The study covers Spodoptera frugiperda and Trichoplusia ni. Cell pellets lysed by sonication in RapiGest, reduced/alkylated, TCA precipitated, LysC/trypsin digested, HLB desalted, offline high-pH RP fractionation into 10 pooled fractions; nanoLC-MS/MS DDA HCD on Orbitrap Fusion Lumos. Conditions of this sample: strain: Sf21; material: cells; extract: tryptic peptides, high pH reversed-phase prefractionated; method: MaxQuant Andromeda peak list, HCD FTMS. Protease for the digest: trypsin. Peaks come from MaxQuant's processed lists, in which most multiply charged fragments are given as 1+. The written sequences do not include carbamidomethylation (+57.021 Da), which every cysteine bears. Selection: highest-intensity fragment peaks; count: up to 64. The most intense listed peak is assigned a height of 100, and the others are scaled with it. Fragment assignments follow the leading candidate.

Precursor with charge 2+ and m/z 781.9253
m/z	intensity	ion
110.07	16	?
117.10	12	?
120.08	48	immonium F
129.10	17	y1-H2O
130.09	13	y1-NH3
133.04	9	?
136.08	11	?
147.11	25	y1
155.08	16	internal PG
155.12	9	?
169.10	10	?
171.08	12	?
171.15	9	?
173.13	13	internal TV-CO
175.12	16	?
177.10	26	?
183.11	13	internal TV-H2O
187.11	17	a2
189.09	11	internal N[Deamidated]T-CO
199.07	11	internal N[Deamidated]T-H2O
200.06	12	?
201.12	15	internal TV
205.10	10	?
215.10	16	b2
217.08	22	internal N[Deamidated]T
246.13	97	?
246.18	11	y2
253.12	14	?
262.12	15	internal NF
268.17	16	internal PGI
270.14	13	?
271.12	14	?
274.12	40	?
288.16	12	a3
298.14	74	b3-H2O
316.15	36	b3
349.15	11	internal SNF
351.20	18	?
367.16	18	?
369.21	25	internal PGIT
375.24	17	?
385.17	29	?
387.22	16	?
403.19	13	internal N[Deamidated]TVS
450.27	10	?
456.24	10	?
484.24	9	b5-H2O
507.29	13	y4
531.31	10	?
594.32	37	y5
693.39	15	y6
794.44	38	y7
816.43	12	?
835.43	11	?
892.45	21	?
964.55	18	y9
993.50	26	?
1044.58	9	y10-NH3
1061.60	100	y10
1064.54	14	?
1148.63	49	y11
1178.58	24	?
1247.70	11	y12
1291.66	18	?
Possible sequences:
- VN[Deamidated]TVSPGITVSNFVK (high, 98%)
PTMs: deamidation on N2; Chemical formula: C70H115N17O23; Monoisotopic mass: 1561.8352 Da; Error: +0.6 ppm; Matched intensity: 56%; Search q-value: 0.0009; Measured neutral mass: 1561.836 Da; Order taken from the database: V1-N2, G7-I8, N12-F13